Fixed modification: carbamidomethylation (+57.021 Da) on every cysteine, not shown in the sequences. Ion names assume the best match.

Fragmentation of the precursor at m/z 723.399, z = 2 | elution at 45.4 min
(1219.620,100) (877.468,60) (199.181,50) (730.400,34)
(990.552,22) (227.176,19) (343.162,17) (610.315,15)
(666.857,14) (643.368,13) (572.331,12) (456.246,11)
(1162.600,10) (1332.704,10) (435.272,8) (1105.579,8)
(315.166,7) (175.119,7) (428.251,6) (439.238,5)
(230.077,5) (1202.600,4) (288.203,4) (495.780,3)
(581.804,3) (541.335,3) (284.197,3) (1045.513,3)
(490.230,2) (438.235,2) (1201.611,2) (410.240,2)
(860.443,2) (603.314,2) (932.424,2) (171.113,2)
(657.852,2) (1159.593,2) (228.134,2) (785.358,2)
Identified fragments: 175.119 [y1] | 288.203 [y2] | 435.272 [y3] | 572.331 [y4] | 643.368 [y5] | 730.400 [y6] | 877.468 [y7] | 439.238 [y7²⁺] | 990.552 [y8] | 495.780 [y8²⁺] | 1105.579 [y9] | 1162.600 [y10] | 581.804 [y10²⁺] | 1219.620 [y11] | 610.315 [y11²⁺] | 1332.704 [y12] | 666.857 [y12²⁺] | 227.176 [b2] | 284.197 [b3] | 456.246 [b5] | 860.443 [y7-NH3] | 1201.611 [y11-H2O] | 1202.600 [y11-NH3] | 657.852 [y12-H2O²⁺] | 438.235 [b5-H2O] | 199.181 [a2] | 428.251 [a5] | 171.113 [LG internal] | 228.134 [LGG internal] | 230.077 [GGD internal] | 343.162 [LGGD internal]
Assignment: ILGGDIFSAHFLR, 0.99
PTMs: none
Elemental formula: C68H104N18O17
Bond coverage: 12 of 12
Observed mass: 1444.783 Da
Order taken from the database: none

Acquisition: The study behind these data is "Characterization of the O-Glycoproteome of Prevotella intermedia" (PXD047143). Taxonomy: Prevotella intermedia ATCC 25611 = DSM 20706. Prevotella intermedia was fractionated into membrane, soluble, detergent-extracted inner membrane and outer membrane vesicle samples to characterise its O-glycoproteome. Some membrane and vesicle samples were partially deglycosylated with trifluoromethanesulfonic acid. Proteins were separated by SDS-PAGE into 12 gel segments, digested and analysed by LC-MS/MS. Sample details: strain: ATCC 25611. Protease: trypsin. Instrument of acquisition: Orbitrap Fusion Lumos.